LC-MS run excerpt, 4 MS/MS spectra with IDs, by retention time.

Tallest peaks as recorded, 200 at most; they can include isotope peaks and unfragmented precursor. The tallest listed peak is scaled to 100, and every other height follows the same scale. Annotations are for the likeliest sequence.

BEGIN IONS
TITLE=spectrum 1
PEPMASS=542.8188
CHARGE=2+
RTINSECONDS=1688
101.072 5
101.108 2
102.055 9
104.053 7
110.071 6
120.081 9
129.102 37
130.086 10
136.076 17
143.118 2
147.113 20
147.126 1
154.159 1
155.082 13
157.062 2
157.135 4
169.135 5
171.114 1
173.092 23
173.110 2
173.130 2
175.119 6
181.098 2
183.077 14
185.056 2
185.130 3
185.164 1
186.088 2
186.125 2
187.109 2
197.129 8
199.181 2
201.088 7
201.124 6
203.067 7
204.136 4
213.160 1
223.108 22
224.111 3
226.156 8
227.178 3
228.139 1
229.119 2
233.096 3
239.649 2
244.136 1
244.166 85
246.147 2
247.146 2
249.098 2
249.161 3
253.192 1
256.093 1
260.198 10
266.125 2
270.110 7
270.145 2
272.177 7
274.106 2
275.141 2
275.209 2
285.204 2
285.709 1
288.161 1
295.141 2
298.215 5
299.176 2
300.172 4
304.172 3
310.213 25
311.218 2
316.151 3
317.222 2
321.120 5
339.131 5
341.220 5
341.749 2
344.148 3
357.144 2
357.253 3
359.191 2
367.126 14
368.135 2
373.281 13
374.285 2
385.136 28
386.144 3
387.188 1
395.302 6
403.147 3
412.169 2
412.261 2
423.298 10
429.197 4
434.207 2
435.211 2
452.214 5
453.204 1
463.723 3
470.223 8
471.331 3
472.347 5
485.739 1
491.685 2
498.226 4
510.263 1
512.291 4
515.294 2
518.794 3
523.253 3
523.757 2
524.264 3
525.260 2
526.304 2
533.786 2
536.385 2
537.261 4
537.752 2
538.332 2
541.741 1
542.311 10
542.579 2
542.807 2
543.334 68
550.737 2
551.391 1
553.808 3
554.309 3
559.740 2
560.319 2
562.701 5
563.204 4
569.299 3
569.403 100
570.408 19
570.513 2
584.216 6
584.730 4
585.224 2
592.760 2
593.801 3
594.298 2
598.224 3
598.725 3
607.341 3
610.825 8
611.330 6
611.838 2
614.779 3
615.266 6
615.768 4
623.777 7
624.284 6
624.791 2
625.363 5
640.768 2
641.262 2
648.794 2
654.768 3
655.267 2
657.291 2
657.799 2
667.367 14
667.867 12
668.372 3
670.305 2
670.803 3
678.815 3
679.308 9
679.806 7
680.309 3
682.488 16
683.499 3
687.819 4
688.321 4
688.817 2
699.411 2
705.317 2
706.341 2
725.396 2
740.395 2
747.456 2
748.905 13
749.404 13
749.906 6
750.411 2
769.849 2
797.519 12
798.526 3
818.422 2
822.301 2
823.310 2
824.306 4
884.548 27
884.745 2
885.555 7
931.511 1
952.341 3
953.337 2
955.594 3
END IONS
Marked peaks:
  147.113 y1
  260.198 y2
  373.281 y3
  472.347 y4
  569.403 y5
  285.204 y5(2+)
  682.488 y6
  341.749 y6(2+)
  797.519 y7
  884.548 y8
  955.594 y9
  201.088 b2
  403.147 b4
  129.102 y1-H2O
  130.086 y1-NH3
  183.077 b2-H2O
  270.110 b3-H2O
  385.136 b4-H2O
  498.226 b5-H2O
  102.055 a1
  173.092 a2
  256.093 int(ASD-H2O)
  274.106 int(ASD)
  310.213 int(IPV)
  316.151 int(SDI)
  387.188 int(ASDI)
  423.298 int(IPVL)
  101.108 imm(K)
  311.218 int(IPV) isotope
  374.285 y3 isotope
  570.408 y5 isotope
  798.526 y7 isotope
  885.555 y8 isotope
Proposed sequence: EASDIPVLIK
Reliability: secure
Elemental formula: C49H85N11O16
Species: Methanococcus maripaludis
Order not fixed by the main ion series: none

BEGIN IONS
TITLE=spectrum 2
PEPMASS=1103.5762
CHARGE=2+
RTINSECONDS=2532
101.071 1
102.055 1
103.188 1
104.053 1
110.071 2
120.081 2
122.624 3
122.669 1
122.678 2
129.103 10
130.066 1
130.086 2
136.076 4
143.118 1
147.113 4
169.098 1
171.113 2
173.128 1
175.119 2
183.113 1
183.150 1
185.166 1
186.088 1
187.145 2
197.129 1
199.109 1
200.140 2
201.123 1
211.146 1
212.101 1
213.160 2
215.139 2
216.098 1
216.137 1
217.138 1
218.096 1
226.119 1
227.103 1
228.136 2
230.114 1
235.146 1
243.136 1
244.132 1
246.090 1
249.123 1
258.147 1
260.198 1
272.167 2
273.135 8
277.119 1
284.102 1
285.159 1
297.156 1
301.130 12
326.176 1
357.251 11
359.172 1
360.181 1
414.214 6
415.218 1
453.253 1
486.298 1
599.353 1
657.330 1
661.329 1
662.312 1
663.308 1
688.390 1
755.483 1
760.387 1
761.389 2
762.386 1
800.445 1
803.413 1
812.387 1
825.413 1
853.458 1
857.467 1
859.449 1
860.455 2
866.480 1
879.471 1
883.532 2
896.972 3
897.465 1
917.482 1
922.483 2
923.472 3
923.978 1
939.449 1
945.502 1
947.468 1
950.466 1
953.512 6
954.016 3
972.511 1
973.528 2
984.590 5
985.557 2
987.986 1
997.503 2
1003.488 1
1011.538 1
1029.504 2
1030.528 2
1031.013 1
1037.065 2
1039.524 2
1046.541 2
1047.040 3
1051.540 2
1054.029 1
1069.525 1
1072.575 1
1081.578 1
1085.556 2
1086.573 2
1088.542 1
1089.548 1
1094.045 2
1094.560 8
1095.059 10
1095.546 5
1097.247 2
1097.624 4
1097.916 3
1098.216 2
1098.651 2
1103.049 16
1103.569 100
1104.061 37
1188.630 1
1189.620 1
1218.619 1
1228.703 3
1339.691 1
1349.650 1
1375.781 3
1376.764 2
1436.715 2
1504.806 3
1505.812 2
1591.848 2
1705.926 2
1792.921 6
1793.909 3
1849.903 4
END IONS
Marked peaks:
  147.113 y1
  260.198 y2
  357.251 y3
  486.298 y4
  755.483 y6
  883.532 y7
  984.590 y8
  1228.703 y10
  1375.781 y11
  688.390 y11(2+)
  1504.806 y12
  1591.848 y13
  1705.926 y14
  853.458 y14(2+)
  1792.921 y15
  896.972 y15(2+)
  953.512 y16(2+)
  1046.541 y17(2+)
  301.130 b2
  414.214 b3
  1849.903 b15
  1030.528 b17(2+)
  129.103 y1-H2O
  130.086 y1-NH3
  284.102 b2-NH3
  273.135 a2
  1094.560 parent-H2O(2+)
  1103.569 parent(2+)
  173.128 int(IS-CO)
  183.113 int(IS-H2O)
  183.150 int(PL-CO)
  187.145 int(LT-CO)
  197.129 int(LT-H2O)
  199.109 int(EP-CO)
  201.123 int(IS)
  211.146 int(PL)
  215.139 int(LT)
  227.103 int(EP)
  230.114 int(TQ)
  243.136 int(LE)
  249.123 int(EF-CO)
  277.119 int(EF)
  101.071 imm(Q)
  102.055 imm(E)
  104.053 imm(M)
  120.081 imm(F)
  415.218 b3 isotope
  954.016 y16(2+) isotope
  1047.040 y17(2+) isotope
  1095.059 parent-H2O(2+) isotope
  1505.812 y12 isotope
Proposed sequence: NWISNSEFMLTQRLEPLK
Reliability: secure
Elemental formula: C99H156N26O29S
Species: Methanococcus maripaludis
Order not fixed by the main ion series: M9-L10, R13-L14

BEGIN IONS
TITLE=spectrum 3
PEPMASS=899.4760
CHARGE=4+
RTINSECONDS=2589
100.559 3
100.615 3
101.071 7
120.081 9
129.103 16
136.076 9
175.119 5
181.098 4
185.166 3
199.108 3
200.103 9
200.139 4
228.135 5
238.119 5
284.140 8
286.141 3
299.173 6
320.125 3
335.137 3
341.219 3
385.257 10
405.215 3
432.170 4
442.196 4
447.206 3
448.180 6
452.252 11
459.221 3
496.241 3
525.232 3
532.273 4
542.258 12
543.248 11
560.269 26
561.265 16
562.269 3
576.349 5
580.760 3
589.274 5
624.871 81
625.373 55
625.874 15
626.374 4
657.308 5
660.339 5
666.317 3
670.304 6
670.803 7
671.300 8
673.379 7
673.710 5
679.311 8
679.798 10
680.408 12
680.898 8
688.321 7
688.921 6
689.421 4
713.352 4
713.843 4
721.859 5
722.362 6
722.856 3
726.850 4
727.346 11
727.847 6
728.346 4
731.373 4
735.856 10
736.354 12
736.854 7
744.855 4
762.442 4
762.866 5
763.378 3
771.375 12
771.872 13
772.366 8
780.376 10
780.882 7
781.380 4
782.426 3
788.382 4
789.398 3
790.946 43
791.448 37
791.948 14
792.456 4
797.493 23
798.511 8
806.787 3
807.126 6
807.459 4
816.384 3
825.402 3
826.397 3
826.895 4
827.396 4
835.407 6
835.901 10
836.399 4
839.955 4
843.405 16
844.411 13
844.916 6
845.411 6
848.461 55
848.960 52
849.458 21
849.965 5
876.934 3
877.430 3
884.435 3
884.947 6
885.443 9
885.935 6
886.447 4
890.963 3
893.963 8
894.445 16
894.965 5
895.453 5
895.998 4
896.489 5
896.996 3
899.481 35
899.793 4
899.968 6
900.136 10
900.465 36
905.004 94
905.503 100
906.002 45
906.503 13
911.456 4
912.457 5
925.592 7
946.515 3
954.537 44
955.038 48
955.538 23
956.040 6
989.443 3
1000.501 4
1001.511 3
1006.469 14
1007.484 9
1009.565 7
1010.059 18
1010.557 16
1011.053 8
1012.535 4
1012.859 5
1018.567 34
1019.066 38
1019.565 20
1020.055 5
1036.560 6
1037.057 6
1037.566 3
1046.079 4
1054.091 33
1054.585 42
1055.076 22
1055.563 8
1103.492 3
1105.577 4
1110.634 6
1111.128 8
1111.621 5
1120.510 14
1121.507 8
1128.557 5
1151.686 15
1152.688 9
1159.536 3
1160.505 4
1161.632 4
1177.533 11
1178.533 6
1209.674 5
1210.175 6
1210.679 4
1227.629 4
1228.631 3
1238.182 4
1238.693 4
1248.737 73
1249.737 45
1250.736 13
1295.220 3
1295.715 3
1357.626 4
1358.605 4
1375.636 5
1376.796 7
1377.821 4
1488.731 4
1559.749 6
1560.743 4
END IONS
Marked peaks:
  175.119 y1
  385.257 y3
  797.493 y7
  925.592 y8
  1151.686 y10
  576.349 y10(2+)
  1248.737 y11
  624.871 y11(2+)
  1376.796 y12
  762.442 y13(2+)
  790.946 y14(2+)
  848.461 y15(2+)
  905.004 y16(2+)
  954.537 y17(2+)
  1018.567 y18(2+)
  1054.091 y19(2+)
  1110.634 y20(2+)
  1209.674 y22(2+)
  806.787 y22(3+)
  1238.182 y23(2+)
  1295.220 y24(2+)
  1012.535 y27(3+)
  459.221 b4
  560.269 b5
  843.405 b7
  1006.469 b8
  1120.510 b9
  1177.533 b10
  589.274 b10(2+)
  1375.636 b12
  688.321 b12(2+)
  1488.731 b13
  744.855 b13(2+)
  1559.749 b14
  780.376 b14(2+)
  782.426 y14-NH3(2+)
  839.955 y15-NH3(2+)
  895.998 y16-H2O(2+)
  1009.565 y18-H2O(2+)
  1010.059 y18-NH3(2+)
  199.108 b2-NH3
  442.196 b4-NH3
  542.258 b5-H2O
  543.248 b5-NH3
  825.402 b7-H2O
  989.443 b8-NH3
  1103.492 b9-NH3
  1159.536 b10-H2O
  1160.505 b10-NH3
  580.760 b10-NH3(2+)
  1357.626 b12-H2O
  1358.605 b12-NH3
  679.311 b12-H2O(2+)
  735.856 b13-H2O(2+)
  736.354 b13-NH3(2+)
  771.375 b14-H2O(2+)
  771.872 b14-NH3(2+)
  835.407 b15-H2O(2+)
  835.901 b15-NH3(2+)
  884.947 b16-H2O(2+)
  885.443 b16-NH3(2+)
  532.273 a5
  899.481 parent(4+)
  200.103 int(AQ)
  200.139 int(QV-CO)
  228.135 int(QV)
  284.140 int(PW)
  286.141 int(IDG)
  299.173 int(AQV)
  320.125 int(DGF)
  335.137 int(YNG)
  341.219 int(QVI)
  447.206 int(PWY)
  452.252 int(PPEK)
  101.071 imm(Q)
  120.081 imm(F)
  136.076 imm(Y)
  625.373 y11(2+) isotope
  625.874 y11(2+) 2nd isotope
  626.374 y11(2+) 3rd isotope
  736.854 b13-NH3(2+) isotope
  780.882 b14(2+) isotope
  781.380 b14(2+) 2nd isotope
  791.448 y14(2+) isotope
  791.948 y14(2+) 2nd isotope
  792.456 y14(2+) 3rd isotope
  807.126 y22(3+) isotope
  807.459 y22(3+) 2nd isotope
  836.399 b15-NH3(2+) isotope
  844.411 b7 isotope
  845.411 b7 2nd isotope
  848.960 y15(2+) isotope
  849.458 y15(2+) 2nd isotope
  849.965 y15(2+) 3rd isotope
  905.503 y16(2+) isotope
  906.002 y16(2+) 2nd isotope
  906.503 y16(2+) 3rd isotope
  955.038 y17(2+) isotope
  955.538 y17(2+) 2nd isotope
  956.040 y17(2+) 3rd isotope
  1010.557 y18-NH3(2+) isotope
  1011.053 y18-NH3(2+) 2nd isotope
  1019.066 y18(2+) isotope
  1019.565 y18(2+) 2nd isotope
  1054.585 y19(2+) isotope
  1111.128 y20(2+) isotope
  1111.621 y20(2+) 2nd isotope
  1121.507 b9 isotope
  1152.688 y10 isotope
  1178.533 b10 isotope
  1210.175 y22(2+) isotope
  1210.679 y22(2+) 2nd isotope
  1238.693 y23(2+) isotope
  1249.737 y11 isotope
  1250.736 y11 2nd isotope
  1295.715 y24(2+) isotope
  1560.743 b14 isotope
Proposed sequence: KSENTPWYNGPTLAQVIDGFQPPEKPTTLPLR
Reliability: secure
Elemental formula: C164H252N42O49
Species: Methanococcus maripaludis
Order not fixed by the main ion series: K1-N4, P6-W7, P11-T12, P23-E24, P26-L29, P30-L31

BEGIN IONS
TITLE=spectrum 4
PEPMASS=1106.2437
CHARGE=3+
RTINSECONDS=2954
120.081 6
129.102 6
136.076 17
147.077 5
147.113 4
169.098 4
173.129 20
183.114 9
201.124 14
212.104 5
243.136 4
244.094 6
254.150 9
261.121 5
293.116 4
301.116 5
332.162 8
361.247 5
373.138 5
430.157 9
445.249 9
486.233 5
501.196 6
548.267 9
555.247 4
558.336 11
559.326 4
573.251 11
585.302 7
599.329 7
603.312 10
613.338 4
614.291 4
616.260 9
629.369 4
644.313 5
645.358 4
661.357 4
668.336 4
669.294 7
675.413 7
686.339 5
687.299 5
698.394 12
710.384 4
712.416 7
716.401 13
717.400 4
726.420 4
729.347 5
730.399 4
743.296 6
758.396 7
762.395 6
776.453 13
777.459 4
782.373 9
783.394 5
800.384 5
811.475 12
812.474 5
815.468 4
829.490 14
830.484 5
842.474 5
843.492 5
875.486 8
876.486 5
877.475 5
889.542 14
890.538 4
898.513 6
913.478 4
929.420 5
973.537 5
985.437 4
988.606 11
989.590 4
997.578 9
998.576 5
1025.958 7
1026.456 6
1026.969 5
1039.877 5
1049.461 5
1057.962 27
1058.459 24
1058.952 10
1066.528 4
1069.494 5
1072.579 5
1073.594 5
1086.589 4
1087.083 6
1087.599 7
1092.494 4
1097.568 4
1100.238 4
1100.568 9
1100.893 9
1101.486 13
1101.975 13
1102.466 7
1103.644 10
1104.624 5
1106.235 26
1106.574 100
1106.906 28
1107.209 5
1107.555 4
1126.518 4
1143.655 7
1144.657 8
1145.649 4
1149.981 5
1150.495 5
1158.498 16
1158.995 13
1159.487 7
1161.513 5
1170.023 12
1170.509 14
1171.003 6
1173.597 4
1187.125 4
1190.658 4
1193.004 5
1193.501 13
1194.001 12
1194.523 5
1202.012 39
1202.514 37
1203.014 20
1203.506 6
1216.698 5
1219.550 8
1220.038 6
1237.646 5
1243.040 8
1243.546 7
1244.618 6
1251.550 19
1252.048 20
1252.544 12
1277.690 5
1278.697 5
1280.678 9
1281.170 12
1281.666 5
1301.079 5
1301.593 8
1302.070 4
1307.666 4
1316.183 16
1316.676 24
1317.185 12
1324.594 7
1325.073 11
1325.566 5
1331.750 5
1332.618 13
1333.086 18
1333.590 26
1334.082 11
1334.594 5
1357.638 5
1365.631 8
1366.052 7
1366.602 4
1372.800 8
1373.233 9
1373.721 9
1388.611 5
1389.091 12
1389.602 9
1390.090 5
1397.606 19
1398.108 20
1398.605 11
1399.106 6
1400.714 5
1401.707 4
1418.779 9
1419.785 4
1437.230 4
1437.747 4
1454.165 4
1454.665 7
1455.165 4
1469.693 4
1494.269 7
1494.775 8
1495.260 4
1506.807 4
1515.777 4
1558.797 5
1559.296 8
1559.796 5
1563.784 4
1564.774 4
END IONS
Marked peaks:
  147.113 y1
  361.247 y3
  675.413 y6
  776.453 y7
  889.542 y8
  988.606 y9
  1103.644 y10
  1216.698 y11
  1331.750 y12
  1418.779 y13
  877.475 y16(2+)
  1280.678 y23(2+)
  1316.183 y24(2+)
  1437.230 y26(2+)
  1494.269 y27(2+)
  1558.797 y28(2+)
  201.124 b2
  573.251 b5
  686.339 b6
  644.313 b12(2+)
  1400.714 b13
  1563.784 b14
  129.102 y1-H2O
  1086.589 y10-NH3
  1307.666 y24-NH3(2+)
  183.114 b2-H2O
  555.247 b5-H2O
  668.336 b6-H2O
  985.437 b10-NH3
  173.129 a2
  1100.238 parent-H2O(3+)
  1100.568 parent-NH3(3+)
  1106.235 parent(3+)
  373.138 int(ENE)
  120.081 imm(F)
  136.076 imm(Y)
  777.459 y7 isotope
  890.538 y8 isotope
  1100.893 parent-NH3(3+) isotope
  1106.574 parent(3+) isotope
  1106.906 parent(3+) 2nd isotope
  1281.170 y23(2+) isotope
  1281.666 y23(2+) 2nd isotope
  1316.676 y24(2+) isotope
  1317.185 y24(2+) 2nd isotope
  1401.707 b13 isotope
  1419.785 y13 isotope
  1494.775 y27(2+) isotope
  1559.296 y28(2+) isotope
  1559.796 y28(2+) 2nd isotope
Proposed sequence: TVENEIASTGRELYSTFSDLDVLTGEKTLK
Reliability: probable
Elemental formula: C144H234N36O53
Species: Methanococcus maripaludis
Order not fixed by the main ion series: T1-V2, S8-E12, S15-F17, G25-K27, T28-L29

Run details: Species listed for the study: Nitratidesulfovibrio vulgaris str. Hildenborough and Methanococcus maripaludis S2. The study examines how membrane proteins change when the methanogenic archaeon Methanococcus maripaludis grows in syntrophic coculture with the bacterium Desulfovibrio vulgaris. Monocultures of each partner and cocultures were grown anaerobically in CCMA medium to stationary phase, in 5 biological replicates each, and analysed by label-free proteomics. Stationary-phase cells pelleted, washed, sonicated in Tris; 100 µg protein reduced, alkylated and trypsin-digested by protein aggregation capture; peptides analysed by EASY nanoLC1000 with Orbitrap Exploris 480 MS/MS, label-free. Recorded for this sample: treatment: monoculture; material: whole cells; medium: CCMA medium, anaerobic, 37 °C; time: stationary phase. The peptides come from proteins digested with trypsin. Instrument: Orbitrap Exploris 480 (fragmentation by HCD).